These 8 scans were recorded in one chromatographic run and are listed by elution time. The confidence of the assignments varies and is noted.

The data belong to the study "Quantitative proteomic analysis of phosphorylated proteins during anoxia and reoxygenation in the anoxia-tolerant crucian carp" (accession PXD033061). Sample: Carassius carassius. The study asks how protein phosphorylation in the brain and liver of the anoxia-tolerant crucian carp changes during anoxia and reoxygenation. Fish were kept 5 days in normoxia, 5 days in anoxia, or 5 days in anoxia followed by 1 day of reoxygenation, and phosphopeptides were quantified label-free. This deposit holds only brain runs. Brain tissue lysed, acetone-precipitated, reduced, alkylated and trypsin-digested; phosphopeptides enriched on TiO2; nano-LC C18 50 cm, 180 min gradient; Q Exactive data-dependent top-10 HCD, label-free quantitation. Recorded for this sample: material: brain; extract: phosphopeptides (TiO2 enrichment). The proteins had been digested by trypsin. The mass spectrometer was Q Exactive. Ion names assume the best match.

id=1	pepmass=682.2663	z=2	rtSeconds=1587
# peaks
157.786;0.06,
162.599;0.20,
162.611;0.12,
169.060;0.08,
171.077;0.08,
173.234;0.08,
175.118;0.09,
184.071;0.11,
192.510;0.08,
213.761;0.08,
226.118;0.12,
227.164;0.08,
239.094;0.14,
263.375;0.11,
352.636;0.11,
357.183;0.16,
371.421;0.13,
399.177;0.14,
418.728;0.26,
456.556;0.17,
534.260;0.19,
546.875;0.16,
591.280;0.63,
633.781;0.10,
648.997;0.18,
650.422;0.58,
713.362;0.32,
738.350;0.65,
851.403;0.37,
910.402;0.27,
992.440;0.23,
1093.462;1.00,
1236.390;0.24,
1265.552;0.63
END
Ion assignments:
175.12 → y1
534.26 → y6
591.28 → y7
738.35 → y8
910.40 → y10
1093.46 → y13-H3PO4
Peptide: TAS[+79.9663]GGGDFGGAGSSR - 85%; T[+79.9663]ASGGGDFGGAGSSR - 5%
Localization is not certain.
Molecular formula: C50H79N18O25P
Observed mass: 1362.518 Da
Order not fixed by the main ion series: T1-G5, G6-D7, G10-S14

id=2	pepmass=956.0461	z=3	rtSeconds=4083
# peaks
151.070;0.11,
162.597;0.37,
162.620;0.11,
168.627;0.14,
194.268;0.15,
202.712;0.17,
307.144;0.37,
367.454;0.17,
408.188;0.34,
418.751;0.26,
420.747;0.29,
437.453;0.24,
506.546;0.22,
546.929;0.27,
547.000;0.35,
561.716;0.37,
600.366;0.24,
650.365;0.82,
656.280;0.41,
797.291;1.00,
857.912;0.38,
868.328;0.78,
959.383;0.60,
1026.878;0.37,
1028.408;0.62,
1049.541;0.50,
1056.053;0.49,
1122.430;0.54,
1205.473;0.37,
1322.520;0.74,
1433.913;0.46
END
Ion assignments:
307.14 → y2
408.19 → y3
797.29 → y6
868.33 → y7
959.38 → b8
1122.43 → y10-H3PO4
561.72 → y10-H3PO4^2
1322.52 → y12-H3PO4
1028.41 → b9-H2O
Peptide: SEQHTDNFSLSTVAEGS[+79.9663]QANDC[+57.0215]TC[+57.0215]K - 90%
Molecular formula: C110H173N34O50PS2
Observed mass: 2865.116 Da
Order not fixed by the main ion series: S1-F8, S9-Q18, N20-C22, C24-K25

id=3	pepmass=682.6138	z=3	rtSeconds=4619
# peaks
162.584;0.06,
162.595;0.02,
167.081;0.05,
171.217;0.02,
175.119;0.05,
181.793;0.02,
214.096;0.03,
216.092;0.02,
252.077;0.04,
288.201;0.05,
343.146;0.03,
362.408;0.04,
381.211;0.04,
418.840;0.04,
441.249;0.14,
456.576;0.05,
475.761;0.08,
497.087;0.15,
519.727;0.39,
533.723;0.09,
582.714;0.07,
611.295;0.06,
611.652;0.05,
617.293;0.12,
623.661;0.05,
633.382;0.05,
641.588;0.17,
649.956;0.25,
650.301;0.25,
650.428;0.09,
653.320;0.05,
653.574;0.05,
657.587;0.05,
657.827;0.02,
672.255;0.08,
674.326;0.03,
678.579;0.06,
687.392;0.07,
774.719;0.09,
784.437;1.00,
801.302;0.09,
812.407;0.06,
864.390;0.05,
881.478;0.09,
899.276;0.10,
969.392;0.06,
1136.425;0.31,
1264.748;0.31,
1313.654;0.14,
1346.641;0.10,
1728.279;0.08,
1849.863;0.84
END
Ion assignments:
687.39 → y6
784.44 → y7
441.25 → y8^2
899.28 → b7
475.76 → y9-H3PO4^2
672.26 → b6-H3PO4
801.30 → b7-H3PO4
582.71 → b10-H3PO4^2
649.96 → prec-H3PO4^3
343.15 → internal PMN
Peptide: S[+79.9663]DSREDEVS[+79.9663]PPMNPVVK - 70%; SDS[+79.9663]REDEVS[+79.9663]PPMNPVVK - 20%
Localization is not certain.
Observed mass: 2044.820 Da

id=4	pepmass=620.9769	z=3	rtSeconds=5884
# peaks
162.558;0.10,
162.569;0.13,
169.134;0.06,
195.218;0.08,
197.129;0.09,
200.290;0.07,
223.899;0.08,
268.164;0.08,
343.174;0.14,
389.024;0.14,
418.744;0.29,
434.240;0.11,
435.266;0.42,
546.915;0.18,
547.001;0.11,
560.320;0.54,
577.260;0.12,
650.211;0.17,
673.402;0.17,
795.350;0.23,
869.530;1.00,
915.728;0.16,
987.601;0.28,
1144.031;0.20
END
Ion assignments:
560.32 → y5
673.40 → y6
869.53 → y8
435.27 → y8^2
795.35 → b8-H3PO4
169.13 → internal VP-CO
197.13 → internal VP
268.16 → internal AVP
Peptide: EAS[+79.9663]PIDEAVPVLPMGKK - 90%
Molecular formula: C79H134N19O28PS
Observed mass: 1859.909 Da
Order not fixed by the main ion series: E1-V9, P10-V11, P13-K17

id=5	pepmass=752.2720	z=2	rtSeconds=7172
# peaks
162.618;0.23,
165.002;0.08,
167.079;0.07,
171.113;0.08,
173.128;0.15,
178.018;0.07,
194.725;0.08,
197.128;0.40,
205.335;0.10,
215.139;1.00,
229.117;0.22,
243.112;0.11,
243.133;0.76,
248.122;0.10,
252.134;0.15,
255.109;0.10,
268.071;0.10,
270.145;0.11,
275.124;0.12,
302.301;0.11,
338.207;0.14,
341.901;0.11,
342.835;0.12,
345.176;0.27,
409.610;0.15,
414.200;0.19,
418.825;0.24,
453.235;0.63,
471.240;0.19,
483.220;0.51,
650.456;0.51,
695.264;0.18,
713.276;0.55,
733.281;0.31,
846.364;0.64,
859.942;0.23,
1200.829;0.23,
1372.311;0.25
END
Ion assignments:
248.12 → y2
345.18 → y3
243.13 → b2
471.24 → b4
414.20 → y4-H3PO4
338.21 → b3-H2O
453.24 → b4-H2O
215.14 → a2
Peptide: ELLDMDDC[+57.0215]S[+79.9663]PTQ - 90%
Molecular formula: C56H91N14O28PS2
Observed mass: 1502.529 Da
Order not fixed by the main ion series: E1-L2, L3-D4, M5-S9, T11-Q12

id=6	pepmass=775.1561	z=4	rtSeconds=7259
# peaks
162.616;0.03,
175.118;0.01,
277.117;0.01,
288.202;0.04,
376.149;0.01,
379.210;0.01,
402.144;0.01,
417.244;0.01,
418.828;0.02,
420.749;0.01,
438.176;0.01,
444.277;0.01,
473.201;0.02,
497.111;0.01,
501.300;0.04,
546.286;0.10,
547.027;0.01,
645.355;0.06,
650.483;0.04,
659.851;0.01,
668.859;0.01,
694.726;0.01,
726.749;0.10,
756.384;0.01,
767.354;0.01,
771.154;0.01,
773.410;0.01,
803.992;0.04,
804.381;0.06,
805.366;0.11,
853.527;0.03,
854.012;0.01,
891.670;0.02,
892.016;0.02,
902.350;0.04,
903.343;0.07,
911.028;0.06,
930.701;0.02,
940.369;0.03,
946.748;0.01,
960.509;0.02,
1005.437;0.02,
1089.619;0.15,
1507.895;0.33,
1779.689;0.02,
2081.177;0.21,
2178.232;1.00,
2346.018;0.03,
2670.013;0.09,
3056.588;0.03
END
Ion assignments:
444.28 → y4
501.30 → y5
1507.90 → y14
803.99 → y15^2
853.53 → y16^2
911.03 → y17^2
2081.18 → y19
2178.23 → y20
1089.62 → y20^2
726.75 → y20^3
402.14 → b6-H2O^2
902.35 → b7-H2O
903.34 → b7-NH3
376.15 → internal PYD
473.20 → internal PPYD
Peptide: QKS[+79.9663]MEHVPPYDVVPSMRPIILVGPSLK - 90%
Molecular formula: C137H226N35O40PS2
Observed mass: 3096.595 Da
Order not fixed by the main ion series: Q1-V7, P9-Y10, P14-V22, P24-K27

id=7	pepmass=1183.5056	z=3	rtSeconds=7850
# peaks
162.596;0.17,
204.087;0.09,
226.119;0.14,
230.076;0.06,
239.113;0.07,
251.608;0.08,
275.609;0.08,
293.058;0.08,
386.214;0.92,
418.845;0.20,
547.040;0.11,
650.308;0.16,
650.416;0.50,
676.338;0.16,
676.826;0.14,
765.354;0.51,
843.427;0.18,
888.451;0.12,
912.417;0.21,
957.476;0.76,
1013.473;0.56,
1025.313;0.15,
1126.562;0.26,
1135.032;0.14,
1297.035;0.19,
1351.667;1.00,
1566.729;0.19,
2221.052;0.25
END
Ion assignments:
386.21 → y3
765.35 → y6
912.42 → y7
1013.47 → y8
1126.56 → y9
1351.67 → y11
676.34 → y11^2
239.11 → b2
843.43 → b8
957.48 → b9
226.12 → internal PQ
Peptide: THVGSTFLNPDGDS[+79.9663]GTEADSEPQLTFYTDPNR - 35%; THVGSTFLNPDGDSGTEADS[+79.9663]EPQLTFYTDPNR - 35%; THVGSTFLNPDGDSGT[+79.9663]EADSEPQLTFYTDPNR - 20%
Localization is not certain.
Observed mass: 3547.495 Da

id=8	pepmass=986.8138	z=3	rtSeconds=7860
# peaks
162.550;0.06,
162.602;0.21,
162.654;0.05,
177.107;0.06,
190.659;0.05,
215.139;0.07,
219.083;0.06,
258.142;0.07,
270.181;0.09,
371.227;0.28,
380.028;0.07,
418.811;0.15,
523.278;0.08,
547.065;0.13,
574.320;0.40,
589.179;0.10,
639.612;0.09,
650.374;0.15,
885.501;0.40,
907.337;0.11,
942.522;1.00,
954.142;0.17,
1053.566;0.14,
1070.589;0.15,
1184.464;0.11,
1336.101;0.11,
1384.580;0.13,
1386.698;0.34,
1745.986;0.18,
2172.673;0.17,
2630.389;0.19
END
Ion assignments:
574.32 → y5
885.50 → y8
942.52 → y9
1070.59 → y10
1386.70 → y14
270.18 → b3
371.23 → b4
258.14 → y2-H2O
215.14 → internal LT
Peptide: GVLTPGTS[+79.9663]PTQAGPDLGGMAQGPTIAQVEK - 45%; GVLTPGT[+79.9663]SPTQAGPDLGGMAQGPTIAQVEK - 5%; GVLTPGTSPT[+79.9663]QAGPDLGGMAQGPTIAQVEK - 5%
Localization is not certain.
Observed mass: 2957.420 Da